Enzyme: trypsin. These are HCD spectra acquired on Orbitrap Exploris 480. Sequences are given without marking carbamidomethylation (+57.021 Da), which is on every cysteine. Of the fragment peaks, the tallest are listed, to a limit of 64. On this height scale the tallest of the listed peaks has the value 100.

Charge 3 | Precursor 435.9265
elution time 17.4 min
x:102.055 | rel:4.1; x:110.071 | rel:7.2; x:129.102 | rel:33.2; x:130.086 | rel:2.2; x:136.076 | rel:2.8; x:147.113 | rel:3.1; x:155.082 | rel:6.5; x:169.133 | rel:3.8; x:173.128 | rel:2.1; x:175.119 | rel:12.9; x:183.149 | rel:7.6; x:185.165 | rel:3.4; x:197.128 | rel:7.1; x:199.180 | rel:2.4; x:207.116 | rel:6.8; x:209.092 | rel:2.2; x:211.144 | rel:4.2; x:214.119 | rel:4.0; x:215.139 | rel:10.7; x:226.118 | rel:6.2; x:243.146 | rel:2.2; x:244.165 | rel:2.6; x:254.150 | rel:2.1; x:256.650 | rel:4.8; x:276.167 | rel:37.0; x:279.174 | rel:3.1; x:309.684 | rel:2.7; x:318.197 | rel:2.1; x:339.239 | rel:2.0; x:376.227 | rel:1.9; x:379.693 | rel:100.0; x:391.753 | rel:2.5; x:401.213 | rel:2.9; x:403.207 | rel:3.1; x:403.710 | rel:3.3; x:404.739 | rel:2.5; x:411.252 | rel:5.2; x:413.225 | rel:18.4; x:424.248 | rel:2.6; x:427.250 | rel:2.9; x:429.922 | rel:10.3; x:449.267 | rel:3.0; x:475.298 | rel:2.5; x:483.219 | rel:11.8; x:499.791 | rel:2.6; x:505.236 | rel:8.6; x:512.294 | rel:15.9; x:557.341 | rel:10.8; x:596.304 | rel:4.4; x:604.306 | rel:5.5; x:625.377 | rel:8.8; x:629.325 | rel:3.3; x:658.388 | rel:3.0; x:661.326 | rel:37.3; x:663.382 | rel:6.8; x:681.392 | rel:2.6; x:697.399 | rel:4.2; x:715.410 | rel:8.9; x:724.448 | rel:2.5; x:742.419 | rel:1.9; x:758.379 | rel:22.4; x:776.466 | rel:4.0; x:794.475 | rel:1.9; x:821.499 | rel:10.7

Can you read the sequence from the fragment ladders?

Since the precursor at m/z 435.9265 has charge 3+, its neutral mass is 1304.758 Da.

y series, read from the C-terminus, beginning at water plus a proton (19.018):
y1 175.119: +156.101 = R
y2 276.167: +101.048 = T
y3 413.225: +137.058 = H
y4 512.294: +99.069 = V
y5 625.377: +113.083 = L/I
y6 724.448: +99.071 = V
y7 821.499: +97.051 = P
From the final y ion to the full peptide (MH+): 484.27 = an unread stretch

b ions read from the N-terminal end; the starting point is a proton (1.007):
b(n) 681.392: +680.385 = an unread stretch
b(n) 794.475: +113.083 = L/I

Combined: {484.27}PVLVHTR. These steps give only the mass of each gap. L stands for leucine or isoleucine, which have the same mass.

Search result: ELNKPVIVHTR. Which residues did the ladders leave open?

Gap 484.27 -> ELNK (484.265)
The whole peptide comes to 1304.756 Da, against 1304.758 measured.

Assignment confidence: 99%
Assignments: 276.17 [y2], 413.23 [y3], 512.29 [y4], 175.12 [y1], 821.50 [y7], 215.14 [a2], 429.92 [precursor-H2O 3+], 625.38 [y5], 110.07 [H immonium], 207.12 [y3 2+], 663.38 [b6-H2O], 411.25 [y7 2+], 256.65 [y4 2+], 102.06 [a1], 776.47 [b7-H2O], 681.39 [b6], 724.45 [y6], 475.30 [y8 2+], 794.48 [b7]
Another precursor seems to contribute: LPGVNDTR, 2+, precursor 436.23. Ions: 211.14 [b2], 505.24 [y4], 596.30 [b6], 604.31 [y5], 661.33 [y6], 758.38 [y7]